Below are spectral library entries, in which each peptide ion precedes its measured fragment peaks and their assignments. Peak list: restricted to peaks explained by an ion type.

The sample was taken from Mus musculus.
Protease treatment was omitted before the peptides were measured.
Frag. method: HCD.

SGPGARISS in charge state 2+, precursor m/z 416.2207
#1 106.051  4 = y1
#2 117.066  7 = a2
#3 127.087  7 = internal GP-CO
#4 145.061  11 = b2
#5 155.082  8 = internal GP
#6 175.072  2 = y2-H2O
#7 193.082  4 = y2
#8 335.188  3 = y7-H2O++
#9 344.194  100 = y7++
#10 372.704  5 = y8++
#11 462.268  3 = y4
#12 526.274  2 = b6
#13 533.305  7 = y5
#14 582.337  2 = internal PGARIS
#15 590.327  41 = y6
#16 687.380  12 = y7
Probability: 99%

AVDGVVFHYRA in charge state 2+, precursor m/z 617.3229
#1 110.072  23 = imm H
#2 120.081  100 = imm F
#3 136.076  85 = imm Y
#4 143.118  84 = a2
#5 171.113  42 = b2
#6 272.124  19 = internal VDG
#7 343.162  29 = b4
#8 532.271  17 = y9++
#9 546.279  19 = y4
#10 693.347  46 = y5
#11 792.416  54 = y6
#12 948.504  19 = y8
#13 1063.533  49 = y9
Probability: 99%

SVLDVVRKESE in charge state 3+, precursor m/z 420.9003
#1 102.055  3 = imm E
#2 148.060  5 = y1
#3 159.113  100 = a2
#4 187.108  17 = b2
#5 201.123  7 = internal LD-CO
#6 229.118  11 = internal LD
#7 235.092  6 = y2
#8 328.187  3 = internal VLD
#9 423.738  16 = y7++
#10 481.251  15 = y8++
#11 528.788  4 = y9-H2O++
#12 537.793  55 = y9++
#13 648.331  3 = y5
#14 747.400  8 = y6
#15 846.468  8 = y7
#16 961.495  10 = y8
Probability: 99%